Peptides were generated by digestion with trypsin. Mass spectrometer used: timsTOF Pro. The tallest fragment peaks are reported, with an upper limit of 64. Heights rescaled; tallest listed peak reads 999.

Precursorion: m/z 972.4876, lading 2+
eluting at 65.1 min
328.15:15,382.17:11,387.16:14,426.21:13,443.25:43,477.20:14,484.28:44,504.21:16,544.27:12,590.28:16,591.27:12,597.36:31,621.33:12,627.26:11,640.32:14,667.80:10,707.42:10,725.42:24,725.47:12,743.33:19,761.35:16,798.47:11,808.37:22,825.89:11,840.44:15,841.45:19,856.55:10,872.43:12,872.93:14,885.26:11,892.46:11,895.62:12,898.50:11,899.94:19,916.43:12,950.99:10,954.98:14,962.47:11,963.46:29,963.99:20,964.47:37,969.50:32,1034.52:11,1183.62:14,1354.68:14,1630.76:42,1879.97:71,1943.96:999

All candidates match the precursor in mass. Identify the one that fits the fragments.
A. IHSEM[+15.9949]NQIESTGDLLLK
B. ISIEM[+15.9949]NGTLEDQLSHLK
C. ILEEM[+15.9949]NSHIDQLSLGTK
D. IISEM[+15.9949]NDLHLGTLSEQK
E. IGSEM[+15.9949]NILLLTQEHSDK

The answer is B, ISIEM[+15.9949]NGTLEDQLSHLK. Matched b and y ions by option: 0 for A, 11 for B, 0 for C, 4 for D and 3 for E.

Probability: 0.99
Peak identities: 484.28: y4 | 597.36: y5 +L | 725.42: y6 +Q | 840.44: y7 +D | 969.50: y8 +E | 1183.62: y10 +TL | 1354.68: y12 +NG | 1630.76: y14 +EM[+15.9949] | 872.43: y15^2+ +I | 443.25: b4 | 590.28: b5 +M[+15.9949] | 761.35: b7 +NG | 707.42: y6-H2O | 743.33: b7-H2O | 963.46: p-H2O^2+ | 1943.96: p | 872.93: y15^2+ 13C